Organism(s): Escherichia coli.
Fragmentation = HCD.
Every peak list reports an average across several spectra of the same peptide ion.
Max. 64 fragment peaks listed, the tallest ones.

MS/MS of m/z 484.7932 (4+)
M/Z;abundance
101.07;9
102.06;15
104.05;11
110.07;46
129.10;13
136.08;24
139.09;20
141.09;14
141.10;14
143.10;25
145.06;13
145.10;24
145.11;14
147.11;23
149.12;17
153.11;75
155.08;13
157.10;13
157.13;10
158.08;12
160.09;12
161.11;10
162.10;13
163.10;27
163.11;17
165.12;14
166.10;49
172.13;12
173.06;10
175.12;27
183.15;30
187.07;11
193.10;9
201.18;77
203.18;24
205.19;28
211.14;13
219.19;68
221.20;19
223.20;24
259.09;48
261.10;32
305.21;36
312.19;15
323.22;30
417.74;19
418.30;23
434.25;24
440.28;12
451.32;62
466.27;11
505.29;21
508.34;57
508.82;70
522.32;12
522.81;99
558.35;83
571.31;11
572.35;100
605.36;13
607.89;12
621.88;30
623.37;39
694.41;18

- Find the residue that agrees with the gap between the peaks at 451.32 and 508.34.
  The difference is 57.02, which corresponds to glycine (G), residue mass 57.02.

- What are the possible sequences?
  [iTRAQ8plex]-LMERPIVVAN[Deamidated]GK[iTRAQ8plex]
Conf.: confident

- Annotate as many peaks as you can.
  572.35 (b7(2+)), 522.81 (b6(2+)), 451.32 (y1), 508.34 (y2), 623.37 (y3), 305.21 (intact tag), 621.88 (b8(2+)), 418.30 (b1), 417.74 (b4(2+)), 694.41 (y4), 312.19 (y3(2+)), 102.06 (E immonium), 605.36 (y3-18), 104.05 (M immonium), 466.27 (b5(2+))

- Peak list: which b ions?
  b1, b4, b5, b6, b7 and b8.

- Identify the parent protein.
  Uncharacterized protein YfgD (yfgD, P76569), residues 93 to 104.